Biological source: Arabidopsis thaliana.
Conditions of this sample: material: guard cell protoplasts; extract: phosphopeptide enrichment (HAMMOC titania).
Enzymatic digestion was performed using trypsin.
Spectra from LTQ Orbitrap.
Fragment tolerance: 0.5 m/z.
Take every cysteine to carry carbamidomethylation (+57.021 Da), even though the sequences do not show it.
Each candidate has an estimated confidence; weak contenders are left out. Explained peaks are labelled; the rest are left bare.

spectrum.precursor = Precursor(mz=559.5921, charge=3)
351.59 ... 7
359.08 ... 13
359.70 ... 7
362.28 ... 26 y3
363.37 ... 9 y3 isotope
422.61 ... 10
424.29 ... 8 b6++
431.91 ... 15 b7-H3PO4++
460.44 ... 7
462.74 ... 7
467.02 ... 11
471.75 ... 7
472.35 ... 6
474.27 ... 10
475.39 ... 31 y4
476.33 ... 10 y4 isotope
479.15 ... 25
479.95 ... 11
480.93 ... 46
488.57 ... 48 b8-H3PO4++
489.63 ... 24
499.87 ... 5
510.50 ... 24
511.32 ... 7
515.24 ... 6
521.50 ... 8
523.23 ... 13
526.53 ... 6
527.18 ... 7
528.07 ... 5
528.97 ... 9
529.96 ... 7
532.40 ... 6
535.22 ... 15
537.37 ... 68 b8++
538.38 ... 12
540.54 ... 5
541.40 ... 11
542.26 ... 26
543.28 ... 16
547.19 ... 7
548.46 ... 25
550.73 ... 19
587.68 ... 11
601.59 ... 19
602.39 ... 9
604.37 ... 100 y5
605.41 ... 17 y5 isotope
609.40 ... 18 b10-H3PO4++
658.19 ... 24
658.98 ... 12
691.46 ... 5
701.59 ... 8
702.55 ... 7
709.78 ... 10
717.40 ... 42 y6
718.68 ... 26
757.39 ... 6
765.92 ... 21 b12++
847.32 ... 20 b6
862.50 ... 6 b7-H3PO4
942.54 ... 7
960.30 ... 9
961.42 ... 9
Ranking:
- CKS[Phospho]FDELLELSQK (very strong)
PTMs: phosphorylation on S3; Molecular formula: C69H114N17O27PS; Precursor error: +1.0 ppm; Share of listed intensity explained: 43%; Backbone bonds with an ion: 6 of 12; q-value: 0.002; Observed mass: 1675.754 Da